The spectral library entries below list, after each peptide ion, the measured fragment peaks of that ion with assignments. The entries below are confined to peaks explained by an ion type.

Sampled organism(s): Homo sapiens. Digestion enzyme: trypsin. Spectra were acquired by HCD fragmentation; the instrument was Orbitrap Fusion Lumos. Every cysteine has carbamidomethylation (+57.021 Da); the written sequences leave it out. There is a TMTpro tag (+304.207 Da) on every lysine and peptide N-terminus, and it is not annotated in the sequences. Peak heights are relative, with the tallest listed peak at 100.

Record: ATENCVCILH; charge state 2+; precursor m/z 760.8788
  110.071: 31% [H immonium]
  156.077: 100% [y1]
  246.127: 8% [int. CI-CO]
  251.150: 9% [y2-H2O]
  269.161: 36% [y2]
  274.122: 4% [int. CI]
  376.251: 16% [b1]
  382.244: 5% [y3]
  477.299: 10% [b2]
  542.275: 10% [y4]
  606.342: 19% [b3]
  720.385: 30% [b4]
  852.419: 10% [a5]
  880.415: 47% [b5]
  951.489: 9% [a6]
  979.483: 48% [b6]
  1111.517: 15% [a7]
  1139.513: 55% [b7]
  1224.603: 7% [a8]
  1252.598: 23% [b8]
  1365.678: 10% [b9]
Match confidence: very high, 99%